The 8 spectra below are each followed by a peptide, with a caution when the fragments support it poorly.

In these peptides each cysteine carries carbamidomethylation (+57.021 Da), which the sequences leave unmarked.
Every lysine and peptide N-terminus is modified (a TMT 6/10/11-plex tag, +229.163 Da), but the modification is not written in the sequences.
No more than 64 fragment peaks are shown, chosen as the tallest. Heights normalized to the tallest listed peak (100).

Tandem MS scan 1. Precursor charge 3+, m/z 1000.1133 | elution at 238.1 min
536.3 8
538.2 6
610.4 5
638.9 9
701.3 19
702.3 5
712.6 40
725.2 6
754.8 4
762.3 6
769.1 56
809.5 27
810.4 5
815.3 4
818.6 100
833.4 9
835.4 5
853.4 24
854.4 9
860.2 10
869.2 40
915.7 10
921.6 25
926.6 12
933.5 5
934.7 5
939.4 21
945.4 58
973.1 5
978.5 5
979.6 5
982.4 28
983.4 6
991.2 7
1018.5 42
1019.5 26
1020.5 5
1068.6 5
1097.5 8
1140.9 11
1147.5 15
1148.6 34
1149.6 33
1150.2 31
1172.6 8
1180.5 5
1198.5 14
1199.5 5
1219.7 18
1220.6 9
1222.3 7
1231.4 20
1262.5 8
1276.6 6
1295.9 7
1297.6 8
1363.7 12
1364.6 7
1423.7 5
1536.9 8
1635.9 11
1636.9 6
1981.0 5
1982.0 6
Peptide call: TFSDEPLEAGM(+15.99)IVTDEPGYYEDGAF (99%)
Formula: C131[13C]4H193N26[15N]O48S
Monoisotopic mass: 2997.3317 Da
Explained intensity: 58%
Cleavages seen: 13 of 24
Interpreted peaks: {"y5": 538.2, "b9(2+)": 610.4, "b10(2+)": 638.9, "y6": 701.3, "y6 isotope": 702.3, "b11(2+)": 712.6, "b12(2+)": 769.1, "b5": 809.5, "b5 isotope": 810.4, "b13(2+)": 818.6, "b14-H2O(2+)": 860.2, "b14(2+)": 869.2, "b15(2+)": 926.6, "b16(2+)": 991.2, "y9": 1018.5, "y10": 1147.5, "b8": 1148.6, "b9": 1219.7, "b9 isotope": 1220.6, "b20-H2O(2+)": 1222.3, "b20(2+)": 1231.4, "y11": 1262.5, "b10": 1276.6, "b21(2+)": 1295.9, "y12": 1363.7, "y12 isotope": 1364.6, "b11": 1423.7, "b12": 1536.9, "b13": 1635.9, "b13 isotope": 1636.9, "b16": 1981.0, "b16 isotope": 1982.0}

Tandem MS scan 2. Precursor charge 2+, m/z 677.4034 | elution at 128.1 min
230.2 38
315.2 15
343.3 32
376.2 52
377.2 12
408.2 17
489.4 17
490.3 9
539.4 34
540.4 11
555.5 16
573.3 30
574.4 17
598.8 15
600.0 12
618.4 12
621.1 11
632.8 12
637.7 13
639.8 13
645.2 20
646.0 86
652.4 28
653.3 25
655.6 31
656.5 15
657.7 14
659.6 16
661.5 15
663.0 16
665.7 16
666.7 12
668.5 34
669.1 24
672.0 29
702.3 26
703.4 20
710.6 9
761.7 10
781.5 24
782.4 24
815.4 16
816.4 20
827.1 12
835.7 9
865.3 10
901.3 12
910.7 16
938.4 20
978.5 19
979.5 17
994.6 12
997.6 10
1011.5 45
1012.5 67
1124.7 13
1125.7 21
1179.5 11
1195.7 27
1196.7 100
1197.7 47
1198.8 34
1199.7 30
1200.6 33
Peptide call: ITEEIYK (99%)
Formula: C57[13C]8H106N10[15N]2O18
Monoisotopic mass: 1352.7957 Da
Explained intensity: 26%
Cleavages seen: 5 of 6
Interpreted peaks: {"a1": 315.2, "b1": 343.3, "y1": 376.2, "y1 isotope": 377.2, "y2": 539.4, "y2 isotope": 540.4, "b3": 573.3, "y3": 652.4, "precursor-H2O(2+)": 668.5, "b4": 702.3, "y4": 781.5, "b5": 815.4, "b6": 978.5, "y6": 1011.5}

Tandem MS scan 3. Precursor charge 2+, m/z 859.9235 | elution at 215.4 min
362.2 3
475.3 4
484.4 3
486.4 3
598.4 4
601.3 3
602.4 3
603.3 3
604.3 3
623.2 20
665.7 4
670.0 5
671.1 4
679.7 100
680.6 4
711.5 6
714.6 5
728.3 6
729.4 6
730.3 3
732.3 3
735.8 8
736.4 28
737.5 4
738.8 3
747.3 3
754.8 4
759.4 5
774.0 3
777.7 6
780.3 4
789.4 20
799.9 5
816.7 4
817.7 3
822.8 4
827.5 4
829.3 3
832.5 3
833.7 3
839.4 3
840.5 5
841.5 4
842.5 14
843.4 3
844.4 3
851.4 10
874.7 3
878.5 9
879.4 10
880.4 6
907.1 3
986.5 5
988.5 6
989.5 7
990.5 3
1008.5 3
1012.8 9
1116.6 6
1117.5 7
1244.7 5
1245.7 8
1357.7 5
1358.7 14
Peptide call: ELEQQMQQILDD (85%)
Formula: C69[13C]4H120N17[15N]O27S
Monoisotopic mass: 1717.8396 Da
Explained intensity: 13%
Cleavages seen: 6 of 11
Interpreted peaks: {"y3": 362.2, "y4": 475.3, "b3": 601.3, "y5": 603.3, "b4-H2O": 711.5, "b4": 729.4, "b4 isotope": 730.3, "b5-H2O": 839.4, "b5-NH3": 840.5, "y7-H2O": 844.4, "b6": 988.5, "b7": 1116.6, "b8": 1244.7, "b9": 1357.7}

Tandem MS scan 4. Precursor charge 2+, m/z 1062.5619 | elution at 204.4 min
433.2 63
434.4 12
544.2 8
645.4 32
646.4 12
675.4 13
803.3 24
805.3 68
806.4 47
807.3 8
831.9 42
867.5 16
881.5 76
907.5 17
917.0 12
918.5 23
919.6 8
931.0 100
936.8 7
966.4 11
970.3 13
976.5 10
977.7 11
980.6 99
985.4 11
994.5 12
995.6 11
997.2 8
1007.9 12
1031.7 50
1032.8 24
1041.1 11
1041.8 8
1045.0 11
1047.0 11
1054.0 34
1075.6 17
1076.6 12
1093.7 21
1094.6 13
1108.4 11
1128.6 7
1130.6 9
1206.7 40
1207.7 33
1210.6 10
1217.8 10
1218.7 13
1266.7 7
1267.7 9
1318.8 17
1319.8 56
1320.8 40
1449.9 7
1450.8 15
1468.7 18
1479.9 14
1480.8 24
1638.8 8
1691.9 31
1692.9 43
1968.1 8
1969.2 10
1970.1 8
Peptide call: GSLGMMTSVLICPDGK (99%)
Formula: C85[13C]8H160N20[15N]2O27S3
Monoisotopic mass: 2123.1194 Da
Explained intensity: 48%
Cleavages seen: 10 of 15
Interpreted peaks: {"y2": 433.2, "y2 isotope": 434.4, "b4": 544.2, "y4": 645.4, "y4 isotope": 646.4, "b5": 675.4, "y5": 805.3, "b7": 907.5, "y6": 918.5, "b8-H2O": 976.5, "b8": 994.5, "y7": 1031.7, "y7 isotope": 1032.8, "precursor-H2O(2+)": 1054.0, "b9-H2O": 1075.6, "b9-H2O isotope": 1076.6, "b9": 1093.7, "b9 isotope": 1094.6, "y8": 1130.6, "b10": 1206.7, "b10 isotope": 1207.7, "y9": 1217.8, "y10": 1318.8, "b11": 1319.8, "b11 isotope": 1320.8, "y11": 1449.9, "b12": 1479.9, "b14": 1691.9}

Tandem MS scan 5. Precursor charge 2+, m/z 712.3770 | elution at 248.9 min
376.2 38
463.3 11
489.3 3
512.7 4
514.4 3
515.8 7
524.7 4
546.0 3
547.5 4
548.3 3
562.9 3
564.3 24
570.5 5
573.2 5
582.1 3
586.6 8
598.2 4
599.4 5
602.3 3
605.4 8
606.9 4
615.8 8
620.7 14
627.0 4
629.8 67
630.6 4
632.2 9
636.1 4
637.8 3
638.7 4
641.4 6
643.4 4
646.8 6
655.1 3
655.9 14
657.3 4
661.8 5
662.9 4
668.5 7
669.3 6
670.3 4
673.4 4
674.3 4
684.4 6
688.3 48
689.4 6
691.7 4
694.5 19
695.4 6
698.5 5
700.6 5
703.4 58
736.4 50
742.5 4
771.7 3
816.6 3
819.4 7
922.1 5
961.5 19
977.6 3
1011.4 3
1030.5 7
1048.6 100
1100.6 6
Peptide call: FLDMPQSPLF (65%)
Interpreted peaks: {"y3": 376.2, "y4": 463.3, "b3": 605.4, "y6": 688.3, "y6 isotope": 689.4, "precursor-H2O(2+)": 703.4, "b4": 736.4, "y7": 819.4, "b6": 961.5, "b7": 1048.6}

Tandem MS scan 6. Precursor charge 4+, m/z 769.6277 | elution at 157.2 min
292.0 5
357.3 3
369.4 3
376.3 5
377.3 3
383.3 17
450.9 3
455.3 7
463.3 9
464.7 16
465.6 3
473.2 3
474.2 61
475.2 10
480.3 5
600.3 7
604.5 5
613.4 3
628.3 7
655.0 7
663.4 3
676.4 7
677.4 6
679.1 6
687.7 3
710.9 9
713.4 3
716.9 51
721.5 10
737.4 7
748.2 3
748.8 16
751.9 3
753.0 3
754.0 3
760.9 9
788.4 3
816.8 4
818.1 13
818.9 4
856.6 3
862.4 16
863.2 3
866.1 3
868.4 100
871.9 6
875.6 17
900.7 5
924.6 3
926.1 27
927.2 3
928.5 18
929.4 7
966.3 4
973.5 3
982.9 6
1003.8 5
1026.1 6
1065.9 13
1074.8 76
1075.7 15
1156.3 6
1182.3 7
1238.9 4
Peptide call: EDPGHYPSLTN(+0.98)NYESALEDLHSK (85%); EDPGHYPSLTNN(+0.98)YESALEDLHSK (10%)
Formula: C129[13C]8H205N31[15N]2O47
Monoisotopic mass: 3074.4875 Da
Explained intensity: 72%
Cleavages seen: 14 of 22
Interpreted peaks (first sequence): {"y4(2+)": 357.3, "y1": 376.3, "b5(2+)": 383.3, "y2": 463.3, "b6(2+)": 464.7, "b2": 474.2, "b2 isotope": 475.2, "y3": 600.3, "b4": 628.3, "y17-H2O(3+) or y17-NH3(3+)": 710.9, "y4": 713.4, "y17(3+)": 716.9, "b11(2+)": 721.5, "a5": 737.4, "y11(2+)": 760.9, "y12(2+)": 818.1, "y21-H2O(3+) or y21-NH3(3+)": 862.4, "y21(3+)": 868.4, "y13(2+)": 875.6, "b14(2+)": 924.6, "y14(2+)": 926.1, "b6": 928.5, "b6 isotope": 929.4, "y16(2+)": 1026.1, "y17(2+)": 1074.8}

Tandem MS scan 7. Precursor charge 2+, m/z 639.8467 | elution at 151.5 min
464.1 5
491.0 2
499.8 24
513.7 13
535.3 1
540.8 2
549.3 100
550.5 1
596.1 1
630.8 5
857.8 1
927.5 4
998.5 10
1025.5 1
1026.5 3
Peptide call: LVNANGEAVY (60%)
Interpreted peaks: {"precursor-H2O(2+)": 630.8, "b7": 927.5, "b8": 998.5}

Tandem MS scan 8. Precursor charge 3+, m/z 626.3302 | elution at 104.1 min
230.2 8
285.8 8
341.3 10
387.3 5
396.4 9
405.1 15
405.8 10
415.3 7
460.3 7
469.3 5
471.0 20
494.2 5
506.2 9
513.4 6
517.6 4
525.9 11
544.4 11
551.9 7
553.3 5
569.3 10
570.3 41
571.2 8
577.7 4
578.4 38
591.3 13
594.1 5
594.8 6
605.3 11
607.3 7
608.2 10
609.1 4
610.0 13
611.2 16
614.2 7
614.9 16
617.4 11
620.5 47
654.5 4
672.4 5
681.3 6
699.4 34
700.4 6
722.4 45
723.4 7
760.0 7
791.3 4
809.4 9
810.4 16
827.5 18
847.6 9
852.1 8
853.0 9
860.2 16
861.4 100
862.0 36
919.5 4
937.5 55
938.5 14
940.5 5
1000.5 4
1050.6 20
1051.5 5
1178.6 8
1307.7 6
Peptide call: EFTDSQLQEGKH (99%)
Formula: C76[13C]8H131N19[15N]2O27
Monoisotopic mass: 1875.9732 Da
Explained intensity: 67%
Cleavages seen: 11 of 11
Interpreted peaks: {"y3(2+)": 285.8, "b6-H2O(2+)": 460.3, "b6(2+)": 469.3, "y6(2+)": 471.0, "b2": 506.2, "y2": 513.4, "b7(2+) or y7-H2O(2+)": 525.9, "y3-NH3": 553.3, "y8-H2O(2+)": 569.3, "y3": 570.3, "y3 isotope": 571.2, "y8(2+)": 578.4, "b3": 607.3, "precursor-H2O(3+)": 620.5, "b9(2+)": 654.5, "y4-H2O": 681.3, "y4": 699.4, "y4 isotope": 700.4, "b4": 722.4, "b4 isotope": 723.4, "y11(2+)": 760.0, "b5-H2O": 791.3, "b5": 809.4, "y5-NH3": 810.4, "y5": 827.5, "b11(2+)": 861.4, "b6-H2O": 919.5, "b6": 937.5, "b6 isotope": 938.5, "y6": 940.5, "b7": 1050.6, "b7 isotope": 1051.5, "b8": 1178.6, "b9": 1307.7}

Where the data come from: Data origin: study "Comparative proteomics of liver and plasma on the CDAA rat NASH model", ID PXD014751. Material from Rattus norvegicus was analysed. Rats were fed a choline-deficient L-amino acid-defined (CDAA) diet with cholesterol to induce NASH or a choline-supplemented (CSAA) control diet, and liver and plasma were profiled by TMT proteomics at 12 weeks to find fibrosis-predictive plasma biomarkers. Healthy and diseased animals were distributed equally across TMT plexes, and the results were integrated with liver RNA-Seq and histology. Recorded for this sample: strain: Han Wistar (RjHan:WI); time: 12 weeks on diet; diet: CDAA and CSAA animals mixed in one TMT plex. The peptides result from digestion with trypsin. Mass spectrometer Orbitrap Fusion Lumos, fragmentation CID. Low-resolution MS/MS; allow 0.5 m/z on fragment masses.